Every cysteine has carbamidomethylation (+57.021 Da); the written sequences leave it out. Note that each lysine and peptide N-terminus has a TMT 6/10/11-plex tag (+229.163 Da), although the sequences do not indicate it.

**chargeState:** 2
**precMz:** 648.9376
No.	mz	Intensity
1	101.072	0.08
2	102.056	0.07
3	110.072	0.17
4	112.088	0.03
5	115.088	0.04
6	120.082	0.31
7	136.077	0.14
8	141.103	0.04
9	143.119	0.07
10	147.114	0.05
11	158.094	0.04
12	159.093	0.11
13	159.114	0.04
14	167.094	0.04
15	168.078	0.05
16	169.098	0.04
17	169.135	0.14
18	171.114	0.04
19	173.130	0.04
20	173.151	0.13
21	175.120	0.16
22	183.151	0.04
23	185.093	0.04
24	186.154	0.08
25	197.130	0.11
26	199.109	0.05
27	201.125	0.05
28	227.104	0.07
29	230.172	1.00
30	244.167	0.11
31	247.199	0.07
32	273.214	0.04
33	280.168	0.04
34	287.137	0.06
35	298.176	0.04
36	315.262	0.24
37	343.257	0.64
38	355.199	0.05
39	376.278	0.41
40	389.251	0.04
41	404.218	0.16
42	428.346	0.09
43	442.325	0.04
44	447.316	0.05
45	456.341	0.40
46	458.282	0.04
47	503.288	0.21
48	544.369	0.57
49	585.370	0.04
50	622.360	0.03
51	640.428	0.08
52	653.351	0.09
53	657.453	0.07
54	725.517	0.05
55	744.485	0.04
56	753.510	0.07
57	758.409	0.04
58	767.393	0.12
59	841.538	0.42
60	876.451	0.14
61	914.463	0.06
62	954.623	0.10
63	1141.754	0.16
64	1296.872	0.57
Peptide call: LLPSLPAK
Confidence: almost certain, 99%
Alternatives: none
Calculated monoisotopic mass: 1295.8583 Da | Precursor mass error: +1.8 ppm | Intensity explained: 56% | Bond coverage: 7 of 7 | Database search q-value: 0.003 | From protein: Hypothetical membrane spanning protein (H16_A1592, Q0KB97) | Protein's organism: Cupriavidus necator | Stretches of unproven order: none
Assignments: 376.278 -> y1, 447.316 -> y2, 544.369 -> y3, 657.453 -> y4, 744.485 -> y5, 841.538 -> y6, 954.623 -> y7, 343.257 -> b1, 456.341 -> b2, 640.428 -> b4, 753.510 -> b5, 315.262 -> a1, 428.346 -> a2, 725.517 -> a5, 1296.872 -> precursor, 280.168 -> internal-LPS-H2O, 298.176 -> internal-LPS, 230.172 -> tag ion

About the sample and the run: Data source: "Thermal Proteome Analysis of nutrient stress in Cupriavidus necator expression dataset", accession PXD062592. Sample: Cupriavidus necator H16. The study examines how Cupriavidus necator H16 responds to nitrogen limitation, which induces PHA bioplastic production. Cells were grown 48 h in minimal gluconate medium with full or limited ammonium. They were compared by expression proteomics and by TMT-labelled thermal proteome profiling of intact cells across a heat gradient. Cleaved with trypsin. These spectra were measured on Q Exactive. The software merged each recognised isotope cluster into one peak at charge 1.